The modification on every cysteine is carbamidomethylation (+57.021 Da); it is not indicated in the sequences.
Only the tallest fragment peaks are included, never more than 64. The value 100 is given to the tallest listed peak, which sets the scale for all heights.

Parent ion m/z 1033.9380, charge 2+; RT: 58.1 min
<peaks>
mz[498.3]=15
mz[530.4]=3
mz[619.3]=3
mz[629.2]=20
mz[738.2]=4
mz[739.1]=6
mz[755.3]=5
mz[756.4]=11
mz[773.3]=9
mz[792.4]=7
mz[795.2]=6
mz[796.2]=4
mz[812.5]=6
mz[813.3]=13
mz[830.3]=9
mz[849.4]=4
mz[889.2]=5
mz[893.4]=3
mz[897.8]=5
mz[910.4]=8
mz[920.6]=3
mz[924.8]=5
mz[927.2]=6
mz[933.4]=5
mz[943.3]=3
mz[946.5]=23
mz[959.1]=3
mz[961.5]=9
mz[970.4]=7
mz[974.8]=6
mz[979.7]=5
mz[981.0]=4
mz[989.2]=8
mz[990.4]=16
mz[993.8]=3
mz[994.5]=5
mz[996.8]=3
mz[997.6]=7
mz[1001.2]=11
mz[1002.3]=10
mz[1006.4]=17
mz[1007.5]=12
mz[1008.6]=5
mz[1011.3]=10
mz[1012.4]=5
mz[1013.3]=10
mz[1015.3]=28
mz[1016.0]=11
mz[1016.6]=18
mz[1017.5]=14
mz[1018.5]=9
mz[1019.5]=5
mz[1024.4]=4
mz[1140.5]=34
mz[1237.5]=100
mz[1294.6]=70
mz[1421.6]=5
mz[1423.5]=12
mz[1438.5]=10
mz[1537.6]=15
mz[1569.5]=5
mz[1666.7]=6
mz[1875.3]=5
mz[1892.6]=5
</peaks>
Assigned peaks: y10 1237.5; y11 1294.6; y9 1140.5; y7 946.5; y4 629.2; b10-H2O 1006.4; y3 498.3; y13 1537.6; b8-NH3 813.3; b10-H2O+i 1007.5; y12 1423.5; b7-NH3 756.4; b14 1438.5; b7 773.3; b8 830.3; b9-NH3 910.4; y5 792.4; b8-H2O 812.5; y14 1666.7; b9 927.2; b7-H2O 755.3; y15²⁺ 897.8; b17 1892.6; y16²⁺ 933.4; b14-NH3 1421.6; b15 1569.5; b10 1024.4; y6 849.4; y10²⁺ 619.3; b5 530.4
Match: NSAQENEGPPPPGYMCYR
Confidence: very strong
PTMs: only the fixed ones; Chemical formula: C87H127N25O30S2; Monoisotopic mass: 2065.8622 Da; Share of listed intensity explained: 64%; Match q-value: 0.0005; Protein: Protein MPE1 (MPE1, P35728); Location: 167-184; Taxon: Saccharomyces cerevisiae; Precursor neutral mass: 2065.861 Da; Residues whose order the peaks leave open: N1-S2, C16-Y17

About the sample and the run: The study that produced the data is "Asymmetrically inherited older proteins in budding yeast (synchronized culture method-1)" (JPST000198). Organism: Saccharomyces cerevisiae. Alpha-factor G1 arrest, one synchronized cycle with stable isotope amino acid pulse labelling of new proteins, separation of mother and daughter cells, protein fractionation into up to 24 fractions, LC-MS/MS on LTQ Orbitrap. Conditions of this sample: material: daughter cells; treatment: alpha-factor synchronization; time: one cell cycle after G1 release; fraction: fraction 5. enzyme=trypsin. Instrument used: LTQ Orbitrap. Fragment tolerance: 0.5 m/z.